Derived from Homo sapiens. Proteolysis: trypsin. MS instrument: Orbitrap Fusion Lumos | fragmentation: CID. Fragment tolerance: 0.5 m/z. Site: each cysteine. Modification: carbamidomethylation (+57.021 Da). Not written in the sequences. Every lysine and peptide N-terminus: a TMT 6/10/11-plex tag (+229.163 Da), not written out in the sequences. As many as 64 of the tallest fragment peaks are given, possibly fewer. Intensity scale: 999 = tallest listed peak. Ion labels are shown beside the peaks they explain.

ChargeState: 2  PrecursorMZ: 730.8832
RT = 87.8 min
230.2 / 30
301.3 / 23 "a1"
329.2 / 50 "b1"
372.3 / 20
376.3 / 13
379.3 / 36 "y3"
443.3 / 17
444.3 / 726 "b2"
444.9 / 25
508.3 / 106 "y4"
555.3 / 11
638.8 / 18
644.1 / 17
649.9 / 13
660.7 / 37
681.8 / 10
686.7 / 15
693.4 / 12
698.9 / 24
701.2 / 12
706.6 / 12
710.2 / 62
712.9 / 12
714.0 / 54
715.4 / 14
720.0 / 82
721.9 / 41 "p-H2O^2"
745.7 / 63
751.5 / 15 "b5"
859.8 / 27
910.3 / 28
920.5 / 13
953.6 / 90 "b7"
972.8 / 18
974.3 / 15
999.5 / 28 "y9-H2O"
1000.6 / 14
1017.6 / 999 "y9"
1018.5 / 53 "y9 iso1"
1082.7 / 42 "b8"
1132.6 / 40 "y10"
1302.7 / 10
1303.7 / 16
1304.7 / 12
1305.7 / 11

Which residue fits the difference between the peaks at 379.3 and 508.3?
Subtraction gives 129.0, which matches the residue mass of glutamate (E) (129.0).

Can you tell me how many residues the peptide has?
Its length is 11 residues.

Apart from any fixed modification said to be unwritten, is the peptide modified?
No modifications to list.

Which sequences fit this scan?
VDPPISDEFGR
Estimated confidence: high

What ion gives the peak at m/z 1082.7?
The m/z 1082.7 peak is b8, meaning the first 8 residues (VDPPISDE), charge 1+.

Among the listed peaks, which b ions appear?
b1, b2, b5, b7 and b8.

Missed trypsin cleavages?
The peptide contains none.

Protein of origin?
La-related protein 1B (LARP1B, Q659C4), residues 848 to 858.